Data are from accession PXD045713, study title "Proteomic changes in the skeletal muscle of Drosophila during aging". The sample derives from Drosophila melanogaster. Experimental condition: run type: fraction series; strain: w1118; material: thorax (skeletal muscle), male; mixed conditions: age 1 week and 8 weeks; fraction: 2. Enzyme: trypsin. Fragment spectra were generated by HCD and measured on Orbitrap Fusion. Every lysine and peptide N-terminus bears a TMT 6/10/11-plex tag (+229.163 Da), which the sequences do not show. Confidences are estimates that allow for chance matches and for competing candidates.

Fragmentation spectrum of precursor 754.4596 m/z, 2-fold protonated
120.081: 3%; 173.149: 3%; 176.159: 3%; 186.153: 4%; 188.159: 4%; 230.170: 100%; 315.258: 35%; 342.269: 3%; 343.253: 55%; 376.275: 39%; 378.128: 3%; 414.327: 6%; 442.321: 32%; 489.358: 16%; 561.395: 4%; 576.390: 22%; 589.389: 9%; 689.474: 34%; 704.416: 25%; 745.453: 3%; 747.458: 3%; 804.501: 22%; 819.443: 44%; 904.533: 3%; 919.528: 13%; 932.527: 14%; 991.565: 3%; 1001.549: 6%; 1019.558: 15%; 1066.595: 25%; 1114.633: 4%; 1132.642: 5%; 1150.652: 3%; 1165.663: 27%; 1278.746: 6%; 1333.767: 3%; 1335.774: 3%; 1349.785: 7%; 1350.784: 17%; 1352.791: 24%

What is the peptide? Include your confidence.
1. IVFDDLSLK: 99%

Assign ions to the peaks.
y1	376.28
y2	489.36
y3	576.39
y4	689.47
y5	804.50
y6	919.53
y7	1066.60
y8	1165.66
b1	343.25
b2	442.32
b3	589.39
b4	704.42
b5	819.44
b6	932.53
b7	1019.56
b8	1132.64
b7-H2O	1001.55
b8-H2O	1114.63
a1	315.26
a2	414.33
a3	561.40
a6	904.53
a7	991.57
precursor-H2O²⁺	745.45
internal-FDD	378.13
immonium F	120.08
cleaved tag	230.17

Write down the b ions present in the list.
b1, b2, b3, b4, b5, b6, b7 and b8.

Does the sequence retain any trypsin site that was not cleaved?
There are none.

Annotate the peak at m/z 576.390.
m/z 576.390 is y3: the last 3 residues (SLK), charge 1+.